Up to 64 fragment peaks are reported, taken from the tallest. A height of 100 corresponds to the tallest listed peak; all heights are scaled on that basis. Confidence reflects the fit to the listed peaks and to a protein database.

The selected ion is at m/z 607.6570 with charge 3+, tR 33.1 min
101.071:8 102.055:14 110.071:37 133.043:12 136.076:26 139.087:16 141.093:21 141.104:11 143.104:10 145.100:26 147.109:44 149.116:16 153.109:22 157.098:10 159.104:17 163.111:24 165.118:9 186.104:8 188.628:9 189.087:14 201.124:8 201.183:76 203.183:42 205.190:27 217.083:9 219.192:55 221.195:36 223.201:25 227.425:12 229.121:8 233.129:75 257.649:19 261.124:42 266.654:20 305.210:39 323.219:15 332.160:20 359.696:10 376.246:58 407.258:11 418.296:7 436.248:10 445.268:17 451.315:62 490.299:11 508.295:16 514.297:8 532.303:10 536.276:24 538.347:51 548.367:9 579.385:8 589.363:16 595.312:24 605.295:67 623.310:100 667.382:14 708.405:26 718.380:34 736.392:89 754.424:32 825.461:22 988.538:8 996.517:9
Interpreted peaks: Imm-E = 102.06; Imm-C(cam) = 133.04; Imm-Y = 136.08; cleaved tag = 305.21; int. PYA = 332.16; b1+ = 376.25; y1+ = 451.32; b2+ = 536.28; y2+ = 538.35; a3+ = 595.31; b3-H2O+ = 605.30; b3+ = 623.31; y3+ = 667.38; b4-H2O+ = 718.38; b4+ = 736.39; y4+ = 754.42; y5+ = 825.46; y6+ = 988.54; b6+ = 996.52
Peptide call: (itraq8)-AC(cam)SLPYASESK(itraq8), probability 99%
Modified residues: an iTRAQ 8-plex tag on the N-terminus, carbamidomethylation on C2 and an iTRAQ 8-plex tag on K11
Elemental formula: C65[13C]14H129N19[15N]2O25S
Precursor error: -5.9 ppm
Explained intensity: 43%
Source protein: Fibulin-1 (FBLN1, A0A452F2R0)
Neutral mass: 1819.949 Da

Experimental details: The sample analysed here came from Capra hircus. The sample: strain: Anhui white goat; material: ovary; itraq mix: prepubertal and pubertal ovaries. The proteins were cleaved with trypsin. The instrument in this experiment was Q Exactive HF.